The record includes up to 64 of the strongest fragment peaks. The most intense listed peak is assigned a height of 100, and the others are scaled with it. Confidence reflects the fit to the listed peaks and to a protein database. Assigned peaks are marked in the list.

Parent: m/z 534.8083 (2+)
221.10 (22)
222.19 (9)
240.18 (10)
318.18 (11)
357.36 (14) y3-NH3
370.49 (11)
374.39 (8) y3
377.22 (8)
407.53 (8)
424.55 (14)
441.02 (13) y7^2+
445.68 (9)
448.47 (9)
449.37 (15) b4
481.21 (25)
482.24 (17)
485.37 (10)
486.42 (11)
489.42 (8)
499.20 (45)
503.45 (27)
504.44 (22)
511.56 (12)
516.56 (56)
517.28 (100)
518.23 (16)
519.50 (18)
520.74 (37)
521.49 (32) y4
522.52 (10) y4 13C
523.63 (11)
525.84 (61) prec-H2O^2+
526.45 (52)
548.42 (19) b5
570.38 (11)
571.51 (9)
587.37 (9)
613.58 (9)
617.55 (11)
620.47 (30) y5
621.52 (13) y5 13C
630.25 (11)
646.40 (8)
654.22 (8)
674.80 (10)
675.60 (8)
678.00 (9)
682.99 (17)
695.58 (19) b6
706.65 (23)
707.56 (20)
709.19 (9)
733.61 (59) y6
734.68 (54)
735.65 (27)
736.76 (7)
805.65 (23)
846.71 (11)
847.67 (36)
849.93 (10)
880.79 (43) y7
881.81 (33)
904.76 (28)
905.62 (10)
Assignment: TSFLVFLNK [very high]
Modified residues: none; Monoisotopic mass: 1067.6015 Da; Intensity explained: 25%; Bonds covered: 5 of 8; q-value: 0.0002; Residues the ladder does not order: T1-S2, L7-K9

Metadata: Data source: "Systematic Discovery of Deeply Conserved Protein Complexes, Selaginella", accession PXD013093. Biological source: Selaginella moellendorffii. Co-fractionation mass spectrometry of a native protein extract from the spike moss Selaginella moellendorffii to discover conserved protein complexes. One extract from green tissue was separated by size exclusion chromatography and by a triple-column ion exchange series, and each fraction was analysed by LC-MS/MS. Sample conditions: run type: fraction series; material: green tissue; extract: native protein extract, size exclusion chromatography; fraction: SEC fraction 03. Digest: trypsin. Source instrument: Orbitrap Fusion Lumos. Fragment masses are of low resolution, good to about 0.5 m/z.